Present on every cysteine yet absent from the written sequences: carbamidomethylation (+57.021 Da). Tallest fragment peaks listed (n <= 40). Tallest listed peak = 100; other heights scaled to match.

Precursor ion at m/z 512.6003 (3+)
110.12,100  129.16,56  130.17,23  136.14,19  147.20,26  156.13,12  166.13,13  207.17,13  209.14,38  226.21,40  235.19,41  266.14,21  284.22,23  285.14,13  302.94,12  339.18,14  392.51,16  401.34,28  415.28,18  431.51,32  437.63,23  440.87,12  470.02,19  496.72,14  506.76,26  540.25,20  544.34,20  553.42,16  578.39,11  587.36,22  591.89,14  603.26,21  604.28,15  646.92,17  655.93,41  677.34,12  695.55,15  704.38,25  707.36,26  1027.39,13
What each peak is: y1 147.20 | y2 284.22 | y4 544.34 | y5 707.36 | y11 2+ 655.93 | y11 3+ 437.63 | y12 2+ 704.38 | y12 3+ 470.02 | b2 226.21 | b8 2+ 415.28 | b9 2+ 496.72 | b10 2+ 553.42 | y1-H2O 129.16 | y2-H2O 266.14 | y10-H2O 2+ 578.39 | y11-H2O 2+ 646.92 | b2-NH3 209.14 | y10 2+ or b6-H2O 587.36 | b12 2+ or y12-H2O 2+ 695.55 | prec-H2O 3+ 506.76 | imm H 110.12 | imm Y 136.14
Peptide call: KPHAGNSHYLFHK
Assignment confidence: very high, 99%
PTMs: none | Elemental formula: C71H102N22O17 | Calculated monoisotopic mass: 1534.7793 Da | Error: -0.2 ppm | Share of listed intensity explained: 66% | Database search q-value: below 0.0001 | Species: Salmonella phage | Residues whose order the peaks leave open: H3-H8

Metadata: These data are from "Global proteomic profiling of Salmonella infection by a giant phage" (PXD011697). The sample originates from Salmonella phage SPN3US. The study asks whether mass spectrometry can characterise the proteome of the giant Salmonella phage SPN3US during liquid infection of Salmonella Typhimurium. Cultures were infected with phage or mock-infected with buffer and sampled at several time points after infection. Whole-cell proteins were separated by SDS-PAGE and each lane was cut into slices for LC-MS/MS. Conditions of this sample: material: cells; medium: M9CA medium with glucose. Enzyme: trypsin. Measured on Orbitrap Fusion Lumos. Low-resolution MS/MS; allow 0.5 m/z on fragment masses.